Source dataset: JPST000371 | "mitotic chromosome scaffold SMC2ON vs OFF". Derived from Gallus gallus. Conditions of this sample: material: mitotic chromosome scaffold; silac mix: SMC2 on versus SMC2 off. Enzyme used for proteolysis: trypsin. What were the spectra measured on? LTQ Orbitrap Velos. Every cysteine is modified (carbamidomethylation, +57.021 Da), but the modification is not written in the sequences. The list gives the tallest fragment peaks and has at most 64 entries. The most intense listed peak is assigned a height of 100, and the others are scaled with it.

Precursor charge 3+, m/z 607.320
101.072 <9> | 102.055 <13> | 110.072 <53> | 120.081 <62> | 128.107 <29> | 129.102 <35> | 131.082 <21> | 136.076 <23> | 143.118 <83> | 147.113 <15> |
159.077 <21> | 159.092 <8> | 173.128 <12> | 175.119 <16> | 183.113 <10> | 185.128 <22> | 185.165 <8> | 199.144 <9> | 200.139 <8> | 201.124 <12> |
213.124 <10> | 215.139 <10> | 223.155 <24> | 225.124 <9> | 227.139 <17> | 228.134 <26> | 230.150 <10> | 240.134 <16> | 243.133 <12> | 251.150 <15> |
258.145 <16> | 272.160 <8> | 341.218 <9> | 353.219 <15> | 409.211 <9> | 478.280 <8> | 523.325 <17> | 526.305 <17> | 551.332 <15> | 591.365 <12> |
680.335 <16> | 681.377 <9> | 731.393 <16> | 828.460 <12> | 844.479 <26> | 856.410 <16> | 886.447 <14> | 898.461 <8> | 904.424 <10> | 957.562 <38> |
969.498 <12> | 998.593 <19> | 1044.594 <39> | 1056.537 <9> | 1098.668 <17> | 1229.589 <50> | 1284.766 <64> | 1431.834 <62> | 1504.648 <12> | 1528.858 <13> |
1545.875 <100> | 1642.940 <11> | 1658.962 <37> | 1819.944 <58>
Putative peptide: HINLLPLDSHGVDFSR
P(correct): 0.90
Next best: n/a
Mods: none | Bonds covered: 6 of 15 | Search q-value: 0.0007 | Neutral mass: 1818.938 Da
Identified fragments:
101.072 <9> = ? | 102.055 <13> = ? | 110.072 <53> = Imm-H | 120.081 <62> = Imm-F | 128.107 <29> = ? | 129.102 <35> = ? | 131.082 <21> = ? | 136.076 <23> = ? | 143.118 <83> = ? | 147.113 <15> = ? |
159.077 <21> = ? | 159.092 <8> = ? | 173.128 <12> = ? | 175.119 <16> = y1 | 183.113 <10> = ? | 185.128 <22> = ? | 185.165 <8> = ? | 199.144 <9> = ? | 200.139 <8> = ? | 201.124 <12> = ? |
213.124 <10> = ? | 215.139 <10> = ? | 223.155 <24> = a2 | 225.124 <9> = ? | 227.139 <17> = ? | 228.134 <26> = ? | 230.150 <10> = ? | 240.134 <16> = ? | 243.133 <12> = ? | 251.150 <15> = b2 |
258.145 <16> = ? | 272.160 <8> = ? | 341.218 <9> = ? | 353.219 <15> = ? | 409.211 <9> = ? | 478.280 <8> = b4 | 523.325 <17> = ? | 526.305 <17> = ? | 551.332 <15> = ? | 591.365 <12> = b5 |
680.335 <16> = y6 | 681.377 <9> = ? | 731.393 <16> = ? | 828.460 <12> = ? | 844.479 <26> = ? | 856.410 <16> = ? | 886.447 <14> = ? | 898.461 <8> = ? | 904.424 <10> = y8 | 957.562 <38> = ? |
969.498 <12> = ? | 998.593 <19> = ? | 1044.594 <39> = ? | 1056.537 <9> = ? | 1098.668 <17> = ? | 1229.589 <50> = y11 | 1284.766 <64> = ? | 1431.834 <62> = ? | 1504.648 <12> = ? | 1528.858 <13> = ? |
1545.875 <100> = ? | 1642.940 <11> = ? | 1658.962 <37> = ? | 1819.944 <58> = p